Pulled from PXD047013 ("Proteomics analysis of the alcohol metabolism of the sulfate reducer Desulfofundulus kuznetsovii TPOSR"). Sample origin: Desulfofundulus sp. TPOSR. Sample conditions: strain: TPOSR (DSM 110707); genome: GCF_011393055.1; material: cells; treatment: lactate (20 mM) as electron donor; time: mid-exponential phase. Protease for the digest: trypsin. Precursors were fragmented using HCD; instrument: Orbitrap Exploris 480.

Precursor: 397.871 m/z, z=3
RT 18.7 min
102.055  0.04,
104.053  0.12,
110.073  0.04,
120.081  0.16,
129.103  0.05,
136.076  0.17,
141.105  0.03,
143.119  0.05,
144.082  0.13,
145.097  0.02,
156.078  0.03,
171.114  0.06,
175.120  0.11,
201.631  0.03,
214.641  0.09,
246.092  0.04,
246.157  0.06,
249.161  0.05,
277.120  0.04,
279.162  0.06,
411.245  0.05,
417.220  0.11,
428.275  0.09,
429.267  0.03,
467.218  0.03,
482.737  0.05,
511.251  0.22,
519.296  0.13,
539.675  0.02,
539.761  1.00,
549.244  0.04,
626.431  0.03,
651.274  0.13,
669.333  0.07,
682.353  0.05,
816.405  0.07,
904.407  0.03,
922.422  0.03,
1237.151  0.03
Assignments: 175.120: y1 +R, 428.275: y3 +PR, 214.641: y3²⁺, 279.162: y4²⁺ +E, 417.220: y6²⁺ +FE, 482.737: y7²⁺ +M, 511.251: y8²⁺ +G, 539.761: y9²⁺ +G, 171.114: b2 +LG, 411.245: y3-NH3, 669.333: y5-NH3, 816.405: y6-NH3, 143.119: a2, 246.092: internal GGM, 277.120: internal FE, 102.055: imm. E, 104.053: imm. M, 120.081: imm. F
Candidate: LGGMFEEPRR (very high)
Modified residues: none | Chemical formula: C51H82N16O15S | Matched intensity: 68% | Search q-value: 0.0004